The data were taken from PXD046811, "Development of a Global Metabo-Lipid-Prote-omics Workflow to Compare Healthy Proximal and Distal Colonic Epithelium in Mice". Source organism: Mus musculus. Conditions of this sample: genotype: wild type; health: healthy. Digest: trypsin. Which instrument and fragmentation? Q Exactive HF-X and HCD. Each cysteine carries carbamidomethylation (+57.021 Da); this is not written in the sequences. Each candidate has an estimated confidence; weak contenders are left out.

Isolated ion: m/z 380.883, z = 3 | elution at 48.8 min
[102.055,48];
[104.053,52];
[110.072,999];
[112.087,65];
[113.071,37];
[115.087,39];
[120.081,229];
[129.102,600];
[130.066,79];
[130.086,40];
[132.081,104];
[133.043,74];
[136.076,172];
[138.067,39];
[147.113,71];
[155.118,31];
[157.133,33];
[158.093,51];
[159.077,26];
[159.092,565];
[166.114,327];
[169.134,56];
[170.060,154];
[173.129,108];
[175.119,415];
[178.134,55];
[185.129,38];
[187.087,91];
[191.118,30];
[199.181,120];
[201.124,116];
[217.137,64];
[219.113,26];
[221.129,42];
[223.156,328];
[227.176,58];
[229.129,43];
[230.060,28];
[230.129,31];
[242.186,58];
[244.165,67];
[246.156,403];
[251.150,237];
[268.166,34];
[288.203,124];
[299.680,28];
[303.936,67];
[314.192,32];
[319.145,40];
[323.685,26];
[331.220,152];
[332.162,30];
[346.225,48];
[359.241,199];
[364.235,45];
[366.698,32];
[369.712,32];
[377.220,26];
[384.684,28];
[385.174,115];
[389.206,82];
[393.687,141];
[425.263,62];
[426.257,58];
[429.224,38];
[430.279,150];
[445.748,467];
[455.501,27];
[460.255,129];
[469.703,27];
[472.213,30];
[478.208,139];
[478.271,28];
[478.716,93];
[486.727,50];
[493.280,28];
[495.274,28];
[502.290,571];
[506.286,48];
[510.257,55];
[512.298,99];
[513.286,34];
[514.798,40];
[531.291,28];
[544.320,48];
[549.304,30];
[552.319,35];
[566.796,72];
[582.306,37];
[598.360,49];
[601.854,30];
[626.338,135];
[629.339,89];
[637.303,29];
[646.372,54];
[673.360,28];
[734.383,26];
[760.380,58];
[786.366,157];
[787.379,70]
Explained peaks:
imm. M: 104.053
imm. H: 110.072
imm. R-NH3: 112.087
y1-NH3: 158.093
y2^2: 166.114
y1: 175.119
a2: 223.156
b2: 251.150
y2-NH3: 314.192
y5^2: 323.685
y2: 331.220
internal-LMS: 332.162
b3-H2O: 346.225
b3: 364.235
y6^2: 389.206
y3-NH3: 429.224
y7^2: 445.748
y8-H2O^2: 493.280
b4: 495.274
y8^2: 502.290
b5: 582.306
y5-NH3: 629.339
y6-NH3: 760.380
Matches:
1. HLLMSIDRR: 0.99
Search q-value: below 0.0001
Source protein: Small ribosomal subunit protein uS15m (Mrps15, Q9DC71)
Protein positions: 156-164
Order taken from the database: I6-D7
Probably mixed in: KTFTAWCNSHLR (4+, m/z 380.94): y2 288.203, b3 377.220, y3 425.263, y4 512.298, b5 549.304, y5 626.338, y6 786.366